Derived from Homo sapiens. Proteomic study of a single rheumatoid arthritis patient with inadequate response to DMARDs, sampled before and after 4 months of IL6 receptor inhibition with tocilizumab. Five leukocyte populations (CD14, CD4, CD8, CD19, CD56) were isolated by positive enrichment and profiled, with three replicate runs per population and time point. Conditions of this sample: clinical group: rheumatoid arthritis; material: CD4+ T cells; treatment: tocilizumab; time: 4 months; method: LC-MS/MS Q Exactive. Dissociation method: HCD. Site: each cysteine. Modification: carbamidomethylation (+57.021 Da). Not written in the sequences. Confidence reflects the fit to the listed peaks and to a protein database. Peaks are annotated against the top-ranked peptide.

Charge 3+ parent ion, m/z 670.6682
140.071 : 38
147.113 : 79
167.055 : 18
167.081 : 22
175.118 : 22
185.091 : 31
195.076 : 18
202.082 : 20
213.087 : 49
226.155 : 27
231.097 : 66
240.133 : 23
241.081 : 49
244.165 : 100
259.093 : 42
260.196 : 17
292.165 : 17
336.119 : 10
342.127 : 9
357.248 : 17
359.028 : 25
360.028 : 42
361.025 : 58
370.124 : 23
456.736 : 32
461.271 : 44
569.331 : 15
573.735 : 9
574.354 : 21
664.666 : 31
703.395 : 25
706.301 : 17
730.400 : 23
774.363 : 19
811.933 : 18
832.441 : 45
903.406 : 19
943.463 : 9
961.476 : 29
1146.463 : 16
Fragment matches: y_1 at 147.113 | internal-SN at 202.082 | a_2 at 231.097 | b_2-H2O at 241.081 | b_2 at 259.093 | y_2 at 260.196 | internal-YK at 292.165 | b_3-H2O at 370.124 | y_4 at 461.271 | y_5 at 574.354 | precursor-H2O³⁺ at 664.666 | y_6 at 703.395 | y_12²⁺ at 730.400 | b_6-H2O at 774.363 | y_13²⁺ at 811.933 | y_7 at 832.441 | b_7-H2O at 903.406 | y_8-H2O at 943.463 | y_8 at 961.476
Best hit: EEEYKLEKEEEISNLK
Match confidence: firm, 99%
Mass error: -0.7 ppm
Intensity explained: 50%
Bonds covered: 10 of 15
Observed mass: 2008.983 Da
Order taken from the database: K5-K8, S13-N14